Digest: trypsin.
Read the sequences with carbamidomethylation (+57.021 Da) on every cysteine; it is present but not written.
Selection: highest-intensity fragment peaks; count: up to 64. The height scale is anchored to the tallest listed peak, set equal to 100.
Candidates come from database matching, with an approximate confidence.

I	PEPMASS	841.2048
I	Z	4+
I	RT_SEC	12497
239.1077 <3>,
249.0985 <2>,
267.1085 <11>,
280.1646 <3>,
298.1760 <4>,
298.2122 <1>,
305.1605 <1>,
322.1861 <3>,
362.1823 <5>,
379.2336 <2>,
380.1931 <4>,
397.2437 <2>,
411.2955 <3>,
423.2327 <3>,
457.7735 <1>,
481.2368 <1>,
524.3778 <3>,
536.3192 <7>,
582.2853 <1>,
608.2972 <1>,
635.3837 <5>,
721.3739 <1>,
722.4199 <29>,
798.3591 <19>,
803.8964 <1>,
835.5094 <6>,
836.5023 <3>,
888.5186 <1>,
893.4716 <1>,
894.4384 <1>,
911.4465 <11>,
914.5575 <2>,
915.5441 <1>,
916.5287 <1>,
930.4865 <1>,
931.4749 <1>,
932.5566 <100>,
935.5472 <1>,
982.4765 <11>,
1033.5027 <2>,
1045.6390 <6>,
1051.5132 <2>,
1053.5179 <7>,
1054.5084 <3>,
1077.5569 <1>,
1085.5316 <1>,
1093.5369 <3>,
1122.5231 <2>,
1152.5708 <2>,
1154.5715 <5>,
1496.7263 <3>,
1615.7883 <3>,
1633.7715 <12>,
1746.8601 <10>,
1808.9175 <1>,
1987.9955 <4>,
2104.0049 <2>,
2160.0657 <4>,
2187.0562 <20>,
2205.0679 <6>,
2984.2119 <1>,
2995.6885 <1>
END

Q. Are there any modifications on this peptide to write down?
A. Nope.

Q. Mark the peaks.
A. y2 at 322.19 | y3 at 423.23 | y4 at 536.32 | y5 at 635.38 | y6 at 722.42 | y7 at 835.51 | y8 at 932.56 | y9 at 1045.64 | b2 at 267.11 | b3 at 380.19 | b4 at 481.24 | b5 at 582.29 | b7 at 798.36 | b8 at 911.45 | b9 at 982.48 | b10 at 1053.52 | b11 at 1154.57 | b19 at 1988.00 | y2-NH3 at 305.16 | y8-H2O at 914.56 | y8-NH3 at 915.54 | y8-H2O²⁺ at 457.77 | b2-H2O at 249.10 | b3-H2O at 362.18 | b16-NH3 at 1615.79 | b21-NH3 at 2187.06 | b21-H2O²⁺ at 1093.54 | int(PLS-H2O) at 280.16 | int(PLS) at 298.18 | int(PLSV) at 397.24

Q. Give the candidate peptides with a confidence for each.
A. HEITTTDLAATNGVAHIIEDTLIPLSVITFR, probability 99%

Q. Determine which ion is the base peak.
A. The annotation at m/z 932.5566 is y8, which stands for the last 8 residues (PLSVITFR), charge 1+.

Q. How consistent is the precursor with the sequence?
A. Against the calculated m/z of 841.2055, the error is -0.8 ppm.